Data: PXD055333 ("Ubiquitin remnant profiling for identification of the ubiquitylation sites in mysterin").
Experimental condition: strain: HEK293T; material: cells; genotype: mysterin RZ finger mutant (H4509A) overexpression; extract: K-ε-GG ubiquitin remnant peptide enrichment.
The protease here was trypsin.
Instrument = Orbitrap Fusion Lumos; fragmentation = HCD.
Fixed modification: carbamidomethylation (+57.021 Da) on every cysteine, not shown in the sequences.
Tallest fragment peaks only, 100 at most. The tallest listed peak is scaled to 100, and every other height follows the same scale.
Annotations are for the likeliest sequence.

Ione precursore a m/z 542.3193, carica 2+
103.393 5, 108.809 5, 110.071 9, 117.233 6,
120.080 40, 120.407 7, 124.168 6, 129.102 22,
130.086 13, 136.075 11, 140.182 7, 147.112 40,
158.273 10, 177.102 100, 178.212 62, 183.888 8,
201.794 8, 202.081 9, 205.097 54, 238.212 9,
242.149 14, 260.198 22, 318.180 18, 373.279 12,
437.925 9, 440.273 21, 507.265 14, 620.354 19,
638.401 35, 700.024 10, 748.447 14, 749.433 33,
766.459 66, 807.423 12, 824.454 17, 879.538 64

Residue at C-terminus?
It is lysine (K).

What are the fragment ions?
147.112 y1 +K, 260.198 y2 +L, 373.279 y3 +I, 638.401 y5 +QH, 766.459 y6 +Q, 879.538 y7 +L, 440.273 y7^2+, 205.097 b2 +GF, 318.180 b3 +L, 824.454 b7, 129.102 y1-H2O, 130.086 y1-NH3, 749.433 y6-NH3, 807.423 b7-NH3, 177.102 a2, 242.149 int LQ, 507.265 int LQQH, 110.071 immonium H, 120.080 immonium F

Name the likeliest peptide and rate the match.
GFLQQHILK
Probability: 99%

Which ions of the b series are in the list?
b2, b3 and b7.

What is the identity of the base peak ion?
m/z 177.102 is labelled a2, which refers to the first 2 residues (GF), charge 1+, minus CO.